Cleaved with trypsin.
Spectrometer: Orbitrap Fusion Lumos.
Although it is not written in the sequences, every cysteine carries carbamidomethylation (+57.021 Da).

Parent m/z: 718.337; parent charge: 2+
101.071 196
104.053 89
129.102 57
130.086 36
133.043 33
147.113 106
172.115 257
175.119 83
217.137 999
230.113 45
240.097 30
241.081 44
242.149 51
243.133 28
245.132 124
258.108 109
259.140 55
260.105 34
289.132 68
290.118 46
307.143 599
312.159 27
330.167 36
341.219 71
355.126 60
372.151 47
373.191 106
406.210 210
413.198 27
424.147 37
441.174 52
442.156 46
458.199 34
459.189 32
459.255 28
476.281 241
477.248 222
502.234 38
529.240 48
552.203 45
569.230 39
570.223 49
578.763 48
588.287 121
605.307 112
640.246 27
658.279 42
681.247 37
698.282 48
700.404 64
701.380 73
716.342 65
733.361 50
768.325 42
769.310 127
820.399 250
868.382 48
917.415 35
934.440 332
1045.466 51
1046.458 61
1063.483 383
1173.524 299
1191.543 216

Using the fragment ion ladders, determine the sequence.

Precursor m/z 718.337 at 2+ works out to 1434.659 Da neutral mass.

y ions, from the C-terminus, starting at water plus a proton (19.018):
y1 147.113: +128.095 = K
y2 307.143: +160.030 = C(+57.02)
y3 406.210: +99.067 = V
y4 477.248: +71.038 = A
y5 605.307: +128.059 = Q
y6 733.361: +128.054 = Q
y7 820.399: +87.038 = S
y8 934.440: +114.041 = N
y9 1063.483: +129.043 = E
y10 1191.543: +128.060 = Q
From: last y ion; to: whole peptide (MH+); difference: 244.12 = possibly F + P, or L/I + M

Series: b; read from: N-terminus; start: a proton (1.007):
b2 245.132: +244.125 = possibly F + P, or L/I + M
b3 373.191: +128.059 = Q
b4 502.234: +129.043 = E

Putting the steps together: [244.125 Da]QENSQQAVCK. This is not a full sequence.

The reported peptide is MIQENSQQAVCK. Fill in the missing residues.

MI accounts for the 244.125 gap (calc. 244.125).
Whole peptide: calculated 1434.660 Da, measured 1434.659.

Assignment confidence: near certain, 99%
Peak annotations: 147.11: y1; 307.14: y2; 406.21: y3; 477.25: y4; 605.31: y5; 733.36: y6; 820.40: y7; 934.44: y8; 1063.48: y9; 1191.54: y10; 245.13: b2; 373.19: b3; 502.23: b4; 129.10: y1-H2O; 130.09: y1-NH3; 289.13: y2-H2O; 290.12: y2-NH3; 588.29: y5-NH3; 716.34: y6-NH3; 917.42: y8-NH3; 1045.47: y9-H2O; 1046.46: y9-NH3; 1173.52: y10-H2O; 217.14: a2; 230.11: int(QE-CO); 240.10: int(QE-H2O); 242.15: int(IQ); 258.11: int(QE); 260.11: int(VC); 372.15: int(QEN); 458.20: int(NSQQ); 101.07: Q immonium; 104.05: M immonium; 133.04: C(cam) immonium